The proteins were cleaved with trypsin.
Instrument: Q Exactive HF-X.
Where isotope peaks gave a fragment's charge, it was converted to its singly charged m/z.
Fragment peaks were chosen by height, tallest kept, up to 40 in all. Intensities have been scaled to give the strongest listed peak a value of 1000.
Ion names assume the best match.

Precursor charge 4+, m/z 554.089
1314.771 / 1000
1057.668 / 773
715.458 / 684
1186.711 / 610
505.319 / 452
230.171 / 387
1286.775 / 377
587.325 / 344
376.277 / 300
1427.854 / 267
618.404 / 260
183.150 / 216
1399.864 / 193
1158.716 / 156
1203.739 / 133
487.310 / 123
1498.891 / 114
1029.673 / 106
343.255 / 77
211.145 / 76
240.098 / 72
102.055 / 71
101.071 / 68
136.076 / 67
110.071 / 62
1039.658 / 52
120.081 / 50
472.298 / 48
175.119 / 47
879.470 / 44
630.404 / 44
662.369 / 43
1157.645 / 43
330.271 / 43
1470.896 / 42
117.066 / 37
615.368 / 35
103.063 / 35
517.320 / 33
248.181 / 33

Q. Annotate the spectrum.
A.
376.277,y1 +K[+229.1629]
505.319,y2 +E
618.404,y3 +L
715.458,y4 +P
343.255,b1 +[+229.1629]-L
472.298,b2 +E
587.325,b3 +D
1057.668,b5 +LK[+229.1629]
1186.711,b6 +E
1314.771,b7 +Q
1427.854,b8 +L
1498.891,b9 +A
487.310,y2-H2O
1039.658,b5-H2O
1029.673,a5
1158.716,a6
1286.775,a7
1399.864,a8
1470.896,a9
183.150,internal PL-CO
211.145,internal PL
615.368,internal K[+229.1629]EQ
101.071,imm. Q
102.055,imm. E
230.171,intact tag

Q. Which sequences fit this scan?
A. [+229.1629]-LEDLK[+229.1629]EQLAPLEK[+229.1629], probability 99%

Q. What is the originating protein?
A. Calcium uniporter protein, mitochondrial (MCU, Q8NE86), residues 207 to 219.

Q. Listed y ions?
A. y1, y2, y3 and y4.

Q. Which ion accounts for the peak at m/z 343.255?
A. m/z 343.255 corresponds to b1, i.e. the first residue (L), charge 1+.

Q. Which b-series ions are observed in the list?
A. b1, b2, b3, b5, b6, b7, b8 and b9.